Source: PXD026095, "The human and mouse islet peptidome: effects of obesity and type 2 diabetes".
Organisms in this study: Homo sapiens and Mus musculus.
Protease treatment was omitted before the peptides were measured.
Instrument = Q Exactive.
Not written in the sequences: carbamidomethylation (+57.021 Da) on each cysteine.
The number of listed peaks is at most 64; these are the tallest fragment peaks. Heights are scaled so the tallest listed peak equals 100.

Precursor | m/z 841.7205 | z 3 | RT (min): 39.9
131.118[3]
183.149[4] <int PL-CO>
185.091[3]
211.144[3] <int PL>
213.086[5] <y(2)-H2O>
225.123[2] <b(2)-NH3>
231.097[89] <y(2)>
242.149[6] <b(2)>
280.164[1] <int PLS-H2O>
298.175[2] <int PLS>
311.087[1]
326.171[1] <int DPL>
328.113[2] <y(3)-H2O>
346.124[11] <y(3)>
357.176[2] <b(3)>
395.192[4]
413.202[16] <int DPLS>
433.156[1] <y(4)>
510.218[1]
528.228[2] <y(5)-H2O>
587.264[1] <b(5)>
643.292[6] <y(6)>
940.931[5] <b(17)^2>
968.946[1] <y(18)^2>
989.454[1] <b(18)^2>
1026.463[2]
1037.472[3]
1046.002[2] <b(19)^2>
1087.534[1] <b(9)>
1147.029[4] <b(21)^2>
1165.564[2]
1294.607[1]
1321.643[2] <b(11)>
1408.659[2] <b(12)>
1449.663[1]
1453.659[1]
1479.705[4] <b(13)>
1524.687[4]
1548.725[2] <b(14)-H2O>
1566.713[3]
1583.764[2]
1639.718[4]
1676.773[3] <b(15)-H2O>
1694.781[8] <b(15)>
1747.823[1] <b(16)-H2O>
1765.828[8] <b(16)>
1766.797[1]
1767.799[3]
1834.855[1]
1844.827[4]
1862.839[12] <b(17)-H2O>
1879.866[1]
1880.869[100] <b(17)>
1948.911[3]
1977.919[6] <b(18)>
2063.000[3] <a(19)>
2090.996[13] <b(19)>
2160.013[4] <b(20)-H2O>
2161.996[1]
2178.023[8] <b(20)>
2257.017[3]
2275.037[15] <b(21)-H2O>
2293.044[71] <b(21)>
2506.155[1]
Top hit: LQDTEEKSRSFSASQADPLSDPD - 99%
Theoretical neutral mass: 2522.1409 Da; Error: -0.5 ppm; Bonds covered: 14 of 22; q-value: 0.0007; Source protein: Pro-glucagon (GCG, P01275); Protein positions: 23-45; Precursor neutral mass: 2522.140 Da; Residues whose order the peaks leave open: L1-Q2, T4-E5, E6-R9, S10-F11, S14-Q15, P22-D23